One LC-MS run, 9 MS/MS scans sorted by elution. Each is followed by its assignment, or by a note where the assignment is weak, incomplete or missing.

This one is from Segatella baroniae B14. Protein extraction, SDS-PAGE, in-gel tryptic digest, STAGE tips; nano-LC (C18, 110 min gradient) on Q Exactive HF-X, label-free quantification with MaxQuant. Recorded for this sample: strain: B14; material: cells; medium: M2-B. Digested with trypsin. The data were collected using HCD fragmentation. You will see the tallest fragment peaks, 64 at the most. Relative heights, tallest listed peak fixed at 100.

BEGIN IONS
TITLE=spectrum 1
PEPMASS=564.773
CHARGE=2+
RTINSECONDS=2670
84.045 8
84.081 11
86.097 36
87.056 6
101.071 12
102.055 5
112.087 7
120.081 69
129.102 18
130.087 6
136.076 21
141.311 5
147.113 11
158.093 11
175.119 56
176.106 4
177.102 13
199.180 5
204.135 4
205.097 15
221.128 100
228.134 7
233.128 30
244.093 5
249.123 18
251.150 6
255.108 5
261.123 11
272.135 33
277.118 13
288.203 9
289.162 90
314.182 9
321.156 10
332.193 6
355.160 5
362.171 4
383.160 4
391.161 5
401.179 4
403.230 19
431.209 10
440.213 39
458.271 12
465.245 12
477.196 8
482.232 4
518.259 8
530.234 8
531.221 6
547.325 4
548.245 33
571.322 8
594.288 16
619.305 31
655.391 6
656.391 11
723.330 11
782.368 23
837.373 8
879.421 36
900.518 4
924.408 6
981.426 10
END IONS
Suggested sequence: TFPYTDAGQK isolated at M+1
Confidence in the match: 99%
Backbone bonds with an ion: 7 of 9 | Taxon: Segatella baroniae
Ion assignments:
| m/z | ion |
|---|---|
| 221.128 | a2 |
| 120.081 | Imm-F |
| 440.213 | y8^2 |
| 879.421 | y8 |
| 619.305 | y6 |
| 782.368 | y7 |
| 136.076 | Imm-Y |
| 403.230 | y4 |
| 249.123 | b2 |
| 129.102 | y1-H2O |
| 101.071 | Imm-Q |
| 84.081 | Imm-K-NH3 |
| 147.113 | y1 |
| 981.426 | b9 |
| 431.209 | y8-H2O^2 |
| 314.182 | y3-H2O |
| 518.259 | y5 |
| 477.196 | int(PYTD) |
| 84.045 | Imm-Q-NH3 |
| 130.087 | y1-NH3 |
| 332.193 | y3 |
| 244.093 | int(DAG) |
| 362.171 | int(PYT) |

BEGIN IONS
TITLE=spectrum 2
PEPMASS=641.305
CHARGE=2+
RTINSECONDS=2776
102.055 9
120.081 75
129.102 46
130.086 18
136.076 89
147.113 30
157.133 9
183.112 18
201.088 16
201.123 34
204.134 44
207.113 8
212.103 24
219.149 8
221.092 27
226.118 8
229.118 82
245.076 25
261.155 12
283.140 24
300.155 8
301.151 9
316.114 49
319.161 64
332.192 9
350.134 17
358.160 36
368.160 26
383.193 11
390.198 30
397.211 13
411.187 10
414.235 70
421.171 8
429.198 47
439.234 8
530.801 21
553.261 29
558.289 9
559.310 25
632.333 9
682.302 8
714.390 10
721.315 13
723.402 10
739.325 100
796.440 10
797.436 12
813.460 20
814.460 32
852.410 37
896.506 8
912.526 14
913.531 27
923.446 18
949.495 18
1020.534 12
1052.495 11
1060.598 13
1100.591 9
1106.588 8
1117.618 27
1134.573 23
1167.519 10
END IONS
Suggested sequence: LDEAIGEYADGK isolated at M+1
Confidence in the match: 99%
Backbone bonds with an ion: 11 of 11 | Taxon: Segatella baroniae
Ion assignments:
| m/z | ion |
|---|---|
| 739.325 | y7 |
| 136.076 | Imm-Y |
| 229.118 | b2 |
| 319.161 | y3 |
| 316.114 | int(DEA) |
| 429.198 | b4 |
| 129.102 | y1-H2O |
| 204.134 | y2 |
| 852.410 | y8 |
| 358.160 | b3 |
| 201.123 | a2 |
| 390.198 | y4 |
| 147.113 | y1 |
| 553.261 | y5 |
| 245.076 | int(DE) |
| 130.086 | y1-NH3 |
| 923.446 | y9 |
| 350.134 | int(GEY) |
| 201.088 | int(EA) |
| 721.315 | y7-H2O |
| 1052.495 | y10 |
| 1167.519 | y11 |
| 411.187 | b4-H2O |
| 102.055 | Imm-E |
| 301.151 | y3-H2O |
| 421.171 | int(GEYA) |
| 682.302 | y6 |
| 300.155 | int(IGE) |

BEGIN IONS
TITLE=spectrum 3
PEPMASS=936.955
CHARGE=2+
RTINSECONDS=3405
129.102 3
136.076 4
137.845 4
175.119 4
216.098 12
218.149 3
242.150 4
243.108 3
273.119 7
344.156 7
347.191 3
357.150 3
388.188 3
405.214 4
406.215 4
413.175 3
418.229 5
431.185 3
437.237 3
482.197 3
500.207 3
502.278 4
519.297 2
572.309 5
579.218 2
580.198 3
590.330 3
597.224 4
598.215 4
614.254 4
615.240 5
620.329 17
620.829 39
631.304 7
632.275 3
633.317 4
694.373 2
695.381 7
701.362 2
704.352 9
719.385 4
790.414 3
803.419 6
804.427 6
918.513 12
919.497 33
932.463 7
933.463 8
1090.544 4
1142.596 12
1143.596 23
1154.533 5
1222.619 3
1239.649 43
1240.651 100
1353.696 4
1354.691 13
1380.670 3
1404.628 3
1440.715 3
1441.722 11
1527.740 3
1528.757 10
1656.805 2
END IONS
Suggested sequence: NTGASSN[Deamidated]PPIEVAQQMAR isolated at M+1
Confidence in the match: 45%
Could also be: NTGASSNPPIEVAQQMAR isolated at M+2, 45%
Either deamidation, or the instrument picked a heavier isotope.
Taxon: Segatella baroniae
Ion assignments (top candidate):
| m/z | ion |
|---|---|
| 1240.651 | y11 isotope |
| 1239.649 | y11 |
| 620.829 | y11^2 isotope |
| 1143.596 | y10 isotope |
| 620.329 | y11^2 |
| 1354.691 | y12 |
| 1142.596 | y10 |
| 216.098 | b2 |
| 1441.722 | y13 |
| 1528.757 | y14 |
| 704.352 | y6 |
| 933.463 | y8 isotope |
| 344.156 | b4 |
| 273.119 | b3 |
| 932.463 | y8 |
| 804.427 | y7 isotope |
| 803.419 | y7 |
| 615.240 | b7-H2O |
| 175.119 | y1 |
| 633.317 | y5 |
| 500.207 | b6-H2O |
| 431.185 | b5 |
| 413.175 | b5-H2O |
| 1222.619 | y11-NH3 |
| 437.237 | int(PPIE) |
| 1656.805 | y16 |

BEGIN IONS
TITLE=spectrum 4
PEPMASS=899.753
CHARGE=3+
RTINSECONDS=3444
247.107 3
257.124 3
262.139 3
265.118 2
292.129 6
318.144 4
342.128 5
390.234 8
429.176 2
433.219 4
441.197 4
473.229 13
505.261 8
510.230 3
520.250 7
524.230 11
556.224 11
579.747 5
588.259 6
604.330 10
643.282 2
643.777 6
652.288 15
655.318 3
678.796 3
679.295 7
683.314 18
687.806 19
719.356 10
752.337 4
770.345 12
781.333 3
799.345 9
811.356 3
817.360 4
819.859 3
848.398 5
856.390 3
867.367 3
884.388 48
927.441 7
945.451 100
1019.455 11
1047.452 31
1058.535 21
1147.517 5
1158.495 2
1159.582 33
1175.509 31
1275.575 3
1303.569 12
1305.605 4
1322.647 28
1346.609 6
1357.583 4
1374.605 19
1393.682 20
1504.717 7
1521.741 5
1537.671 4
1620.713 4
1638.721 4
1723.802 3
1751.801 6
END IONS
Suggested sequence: REFSYSNYQQAYTLPEDVDKDK isolated at M+1
Confidence in the match: 99%
Backbone bonds with an ion: 19 of 21 | Taxon: Segatella baroniae
Ion assignments:
| m/z | ion |
|---|---|
| 945.451 | y8 |
| 884.388 | b7 |
| 1159.582 | y10 |
| 1175.509 | b9 |
| 1047.452 | b8 |
| 1322.647 | y11 |
| 1058.535 | y9 |
| 1393.682 | y12 |
| 687.806 | b11^2 |
| 1374.605 | b11 |
| 683.314 | b5 |
| 652.288 | b10^2 |
| 473.229 | y8^2 |
| 1303.569 | b10 |
| 770.345 | b6 |
| 1019.455 | a8 |
| 556.224 | int(PEDVD) |
| 524.230 | b8^2 |
| 719.356 | y6 |
| 604.330 | y5 |
| 505.261 | y4 |
| 390.234 | y3 |
| 927.441 | y8-H2O |
| 679.295 | b11-NH3^2 |
| 1504.717 | y13-NH3 |
| 520.250 | b4 |
| 588.259 | b9^2 |
| 1346.609 | a11 |
| 1751.801 | b14 |
| 643.777 | b10-NH3^2 |
| 292.129 | int(YQ) |
| 848.398 | y7 |
| 1521.741 | y13 |
| 342.128 | int(PED) |
| 1147.517 | a9 |
| 579.747 | b9-NH3^2 |
| 1620.713 | b13-H2O |
| 1537.671 | b12 |
| 752.337 | b6-H2O |
| 433.219 | b3 |
| 1357.583 | b11-NH3 |
| 1638.721 | b13 |
| 441.197 | int(PEDV) |
| 1275.575 | b21^2 |
| 257.124 | int(QQ) |
| 262.139 | y2 |
| 856.390 | a7 |
| 819.859 | b13^2 |
| 811.356 | b13-NH3^2 |
| 655.318 | a5 |
| 678.796 | b11-H2O^2 |
| 867.367 | b7-NH3 |
| 247.107 | int(YT-H2O) |
| 1723.802 | a14 |
| 265.118 | int(YT) |
| 643.282 | b10-H2O^2 |

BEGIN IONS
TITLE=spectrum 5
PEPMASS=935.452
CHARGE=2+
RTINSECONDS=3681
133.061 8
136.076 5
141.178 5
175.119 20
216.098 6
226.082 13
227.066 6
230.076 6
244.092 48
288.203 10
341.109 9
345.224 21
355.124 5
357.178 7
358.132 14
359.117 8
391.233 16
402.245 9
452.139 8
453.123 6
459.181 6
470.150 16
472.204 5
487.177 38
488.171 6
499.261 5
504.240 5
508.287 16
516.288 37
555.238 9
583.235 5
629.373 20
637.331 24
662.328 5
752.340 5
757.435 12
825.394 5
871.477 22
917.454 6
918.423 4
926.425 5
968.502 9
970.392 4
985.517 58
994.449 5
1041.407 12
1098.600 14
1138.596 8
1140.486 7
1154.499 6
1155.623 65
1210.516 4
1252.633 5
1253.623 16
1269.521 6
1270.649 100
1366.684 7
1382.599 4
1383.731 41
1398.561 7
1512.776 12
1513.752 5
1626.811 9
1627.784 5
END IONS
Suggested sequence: no reliable match

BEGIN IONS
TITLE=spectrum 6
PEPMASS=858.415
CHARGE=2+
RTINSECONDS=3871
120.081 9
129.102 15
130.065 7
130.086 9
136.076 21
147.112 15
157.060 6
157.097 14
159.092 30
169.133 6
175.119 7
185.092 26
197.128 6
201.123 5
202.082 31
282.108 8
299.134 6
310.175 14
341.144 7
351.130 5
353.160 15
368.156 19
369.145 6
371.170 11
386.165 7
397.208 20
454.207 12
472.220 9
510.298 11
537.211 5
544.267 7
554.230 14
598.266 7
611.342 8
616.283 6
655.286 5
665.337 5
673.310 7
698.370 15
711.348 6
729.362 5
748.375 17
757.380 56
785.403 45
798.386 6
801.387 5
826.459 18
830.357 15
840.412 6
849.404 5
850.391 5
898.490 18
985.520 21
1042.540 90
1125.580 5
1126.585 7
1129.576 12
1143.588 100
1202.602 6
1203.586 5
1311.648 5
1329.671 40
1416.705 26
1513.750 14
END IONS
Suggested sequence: SNPSWTGSISSTLSYK isolated at M+1
Confidence in the match: 99%
Backbone bonds with an ion: 13 of 15 | Taxon: Segatella baroniae
Ion assignments:
| m/z | ion |
|---|---|
| 1143.588 | y11 |
| 1042.540 | y10 |
| 757.380 | y14^2 |
| 785.403 | y7 |
| 1329.671 | y12 |
| 202.082 | b2 |
| 159.092 | Imm-W |
| 185.092 | int(PS) |
| 1416.705 | y13 |
| 985.520 | y9 |
| 136.076 | Imm-Y |
| 397.208 | y3 |
| 368.156 | b4-H2O |
| 898.490 | y8 |
| 748.375 | y14-H2O^2 |
| 698.370 | y6 |
| 147.112 | y1 |
| 129.102 | y1-H2O |
| 353.160 | int(PSW-H2O) |
| 157.097 | int(PS-CO) |
| 1513.750 | y14 |
| 554.230 | b5-H2O |
| 310.175 | y2 |
| 371.170 | int(PSW) |
| 472.220 | int(PSWT) |
| 130.086 | y1-NH3 |
| 282.108 | b3-NH3 |
| 611.342 | y5 |
| 386.165 | b4 |
| 1126.585 | y11-H2O isotope |
| 299.134 | b3 |
| 655.286 | b6-H2O |
| 1125.580 | y11-H2O |
| 849.404 | parent-NH3^2 |
| 1311.648 | y12-H2O |
| 201.123 | int(SI) |
| 665.337 | y12^2 |

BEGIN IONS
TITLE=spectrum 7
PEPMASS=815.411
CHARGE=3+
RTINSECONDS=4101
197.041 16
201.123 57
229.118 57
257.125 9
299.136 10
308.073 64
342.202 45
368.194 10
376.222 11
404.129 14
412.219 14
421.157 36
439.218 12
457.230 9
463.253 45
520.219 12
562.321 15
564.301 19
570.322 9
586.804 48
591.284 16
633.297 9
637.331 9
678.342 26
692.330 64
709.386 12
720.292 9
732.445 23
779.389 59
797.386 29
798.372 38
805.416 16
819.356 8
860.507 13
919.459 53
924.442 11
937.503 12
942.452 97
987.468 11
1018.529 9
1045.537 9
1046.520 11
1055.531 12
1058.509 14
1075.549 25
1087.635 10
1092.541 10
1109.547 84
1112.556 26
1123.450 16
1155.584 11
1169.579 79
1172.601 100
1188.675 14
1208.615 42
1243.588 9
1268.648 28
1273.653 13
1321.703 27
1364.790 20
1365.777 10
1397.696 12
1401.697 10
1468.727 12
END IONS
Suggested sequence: DLIIGGYGGQAEVGGIYTNTSTGAK isolated at M+2
Confidence in the match: 99%
Backbone bonds with an ion: 14 of 24 | Taxon: Segatella baroniae
Ion assignments:
| m/z | ion |
|---|---|
| 942.452 | y9 |
| 1169.579 | y12 |
| 779.389 | y8 |
| 201.123 | a2 |
| 229.118 | b2 |
| 342.202 | b3 |
| 463.253 | y5 |
| 1268.648 | y13 |
| 1112.556 | y11 |
| 678.342 | y7 |
| 564.301 | y6 |
| 1273.653 | b13 |
| 1468.727 | y15 |
| 1397.696 | y14 |
| 1055.531 | y10 |
| 1155.584 | y24-NH3^2 |
| 924.442 | y9-H2O |
| 376.222 | y4 |
| 257.125 | int(GQA) |
| 1045.537 | b11 |

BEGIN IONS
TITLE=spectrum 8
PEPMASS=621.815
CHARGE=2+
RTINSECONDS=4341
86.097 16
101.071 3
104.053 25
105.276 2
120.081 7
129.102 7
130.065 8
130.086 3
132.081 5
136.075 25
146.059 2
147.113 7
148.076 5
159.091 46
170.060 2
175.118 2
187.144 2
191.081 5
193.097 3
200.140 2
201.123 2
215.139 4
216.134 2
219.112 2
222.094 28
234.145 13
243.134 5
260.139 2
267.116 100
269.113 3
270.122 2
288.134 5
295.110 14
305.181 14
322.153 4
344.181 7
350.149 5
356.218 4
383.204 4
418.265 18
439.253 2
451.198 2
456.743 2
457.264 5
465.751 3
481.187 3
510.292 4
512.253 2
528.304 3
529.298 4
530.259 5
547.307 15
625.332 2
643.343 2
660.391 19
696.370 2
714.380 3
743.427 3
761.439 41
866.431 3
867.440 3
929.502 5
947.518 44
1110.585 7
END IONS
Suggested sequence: MYWTLELASK isolated at M+1
Confidence in the match: 99%
Backbone bonds with an ion: 9 of 9 | Taxon: Segatella baroniae
Ion assignments:
| m/z | ion |
|---|---|
| 267.116 | a2 |
| 159.091 | Imm-W |
| 947.518 | y8 |
| 761.439 | y7 |
| 136.075 | Imm-Y |
| 104.053 | Imm-M |
| 660.391 | y6 |
| 418.265 | y4 |
| 86.097 | Imm-L/I |
| 547.307 | y5 |
| 295.110 | b2 |
| 305.181 | y3 |
| 234.145 | y2 |
| 1110.585 | y9 |
| 147.113 | y1 |
| 129.102 | y1-H2O |
| 344.181 | int(TLE) |
| 243.134 | int(LE) |
| 929.502 | y8-H2O |
| 350.149 | int(YW) |
| 457.264 | int(TLEL) |
| 530.259 | int(WTLE) |
| 288.134 | int(WT) |
| 215.139 | int(TL) |
| 356.218 | int(LEL) |
| 322.153 | int(YW-CO) |
| 529.298 | y5-H2O |
| 130.086 | y1-NH3 |
| 743.427 | y7-H2O |
| 465.751 | y8-NH3^2 |
| 481.187 | b3 |
| 270.122 | int(WT-H2O) |
| 187.144 | int(TL-CO) |
| 260.139 | int(WT-CO) |
| 216.134 | y2-H2O |
| 451.198 | int(YWT) |

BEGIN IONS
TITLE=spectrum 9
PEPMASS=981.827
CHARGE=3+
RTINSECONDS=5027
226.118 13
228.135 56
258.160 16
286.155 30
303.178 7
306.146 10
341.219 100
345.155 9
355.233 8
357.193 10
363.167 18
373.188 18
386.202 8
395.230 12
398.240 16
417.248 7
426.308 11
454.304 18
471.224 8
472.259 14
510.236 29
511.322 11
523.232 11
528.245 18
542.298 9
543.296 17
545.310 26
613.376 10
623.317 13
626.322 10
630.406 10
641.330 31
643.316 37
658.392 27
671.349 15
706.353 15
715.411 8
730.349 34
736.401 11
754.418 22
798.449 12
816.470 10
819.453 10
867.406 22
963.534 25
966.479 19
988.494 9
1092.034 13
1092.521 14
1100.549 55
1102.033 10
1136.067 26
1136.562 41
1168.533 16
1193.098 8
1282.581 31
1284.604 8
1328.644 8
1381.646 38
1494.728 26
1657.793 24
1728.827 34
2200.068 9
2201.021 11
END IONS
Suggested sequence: VWASNIAPQFVAYIVNSDVHSPNEQR isolated at M+2
Confidence in the match: 99%
Backbone bonds with an ion: 15 of 25 | Taxon: Segatella baroniae
Ion assignments:
| m/z | ion |
|---|---|
| 228.135 | int(NI) |
| 1100.549 | y19^2 |
| 1136.562 | y20^2 isotope |
| 1381.646 | y12 |
| 643.316 | y5 |
| 730.349 | y6 |
| 1728.827 | y15 |
| 1282.581 | y11 |
| 286.155 | b2 |
| 1136.067 | y20^2 |
| 1494.728 | y13 |
| 1657.793 | y14 |
| 867.406 | y7 |
| 966.479 | y8 |
| 373.188 | int(PQF) |
| 543.296 | int(PQFVA) |
| 1168.533 | y10 |
| 258.160 | a2 |
| 671.349 | b6 |
| 706.353 | int(PQFVAY) |
| 472.259 | int(PQFV) |
| 1092.034 | y19-NH3^2 |
| 226.118 | int(PQ) |
| 357.193 | b3 |
| 345.155 | int(WAS) |
| 2200.068 | y19 |
| 386.202 | int(ASNI) |
| 303.178 | y2 |